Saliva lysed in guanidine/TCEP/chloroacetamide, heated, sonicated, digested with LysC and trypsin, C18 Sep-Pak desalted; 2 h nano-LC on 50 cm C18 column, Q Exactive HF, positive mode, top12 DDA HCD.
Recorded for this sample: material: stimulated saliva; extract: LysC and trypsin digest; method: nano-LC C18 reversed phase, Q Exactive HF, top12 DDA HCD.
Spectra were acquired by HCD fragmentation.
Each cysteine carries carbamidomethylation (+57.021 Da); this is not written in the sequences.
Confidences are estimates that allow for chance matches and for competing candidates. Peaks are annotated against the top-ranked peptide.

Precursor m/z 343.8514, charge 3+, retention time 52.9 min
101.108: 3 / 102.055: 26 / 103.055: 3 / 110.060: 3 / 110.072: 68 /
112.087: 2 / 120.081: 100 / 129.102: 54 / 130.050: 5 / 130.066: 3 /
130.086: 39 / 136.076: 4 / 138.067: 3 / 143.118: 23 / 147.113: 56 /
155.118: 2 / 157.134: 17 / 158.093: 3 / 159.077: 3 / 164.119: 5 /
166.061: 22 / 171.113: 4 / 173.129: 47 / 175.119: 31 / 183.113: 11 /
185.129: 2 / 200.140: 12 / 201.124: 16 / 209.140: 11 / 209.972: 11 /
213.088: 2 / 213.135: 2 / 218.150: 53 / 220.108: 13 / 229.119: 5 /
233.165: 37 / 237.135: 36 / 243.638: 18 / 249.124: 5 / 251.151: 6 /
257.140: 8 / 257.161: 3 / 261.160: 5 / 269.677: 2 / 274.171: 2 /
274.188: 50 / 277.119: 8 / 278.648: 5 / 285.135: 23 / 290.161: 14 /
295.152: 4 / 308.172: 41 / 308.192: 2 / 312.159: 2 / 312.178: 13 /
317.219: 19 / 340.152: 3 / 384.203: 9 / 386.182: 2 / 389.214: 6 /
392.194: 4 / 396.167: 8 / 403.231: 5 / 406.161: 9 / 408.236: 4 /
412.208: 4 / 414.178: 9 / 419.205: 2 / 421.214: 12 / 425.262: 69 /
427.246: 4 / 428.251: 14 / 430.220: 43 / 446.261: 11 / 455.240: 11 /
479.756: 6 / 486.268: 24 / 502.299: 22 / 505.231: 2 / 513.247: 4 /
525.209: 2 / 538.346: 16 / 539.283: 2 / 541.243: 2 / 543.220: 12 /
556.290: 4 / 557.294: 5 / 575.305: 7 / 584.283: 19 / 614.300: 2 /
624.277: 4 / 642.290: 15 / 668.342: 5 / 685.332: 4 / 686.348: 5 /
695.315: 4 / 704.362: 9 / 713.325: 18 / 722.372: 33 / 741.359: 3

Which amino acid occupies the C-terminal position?
Lysine (K).

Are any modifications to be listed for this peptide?
Negative.

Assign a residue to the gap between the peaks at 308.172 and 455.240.
Observed difference: 147.068. Matching residue: phenylalanine (F). Residue mass: 147.068.

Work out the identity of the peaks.
120.081: imm(F); 110.072: imm(H); 147.113: y1; 129.102: y1-H2O; 218.150: y2; 430.220: y7^2; 308.172: b3; 130.086: y1-NH3; 237.135: int VH; 722.372: y6; 102.055: imm(E); 143.118: a2; 285.135: int HF; 317.219: y3; 584.283: b5; 713.325: b6; 201.124: y2-NH3; 290.161: b3-H2O; 428.251: y4-H2O; 543.220: int HFEE; 421.214: y7-H2O^2; 200.140: y2-H2O; 209.140: int VH-CO; 455.240: b4; 446.261: y4; 384.203: int VHF; 406.161: int FEE; 704.362: y6-H2O; 414.178: int HFE; 277.119: int FE; 396.167: int HFE-H2O; 257.140: int HF-CO; 575.305: y5; 479.756: y8^2; 229.119: int EV; 557.294: y5-H2O; 249.124: int FE-CO; 695.315: b6-H2O; 171.113: b2; 427.246: a4; 513.247: int VHFE; 556.290: a5; 685.332: a6; 101.108: imm(K); 505.231: int FEEV

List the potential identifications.
#1 AVHFEEVAK - secure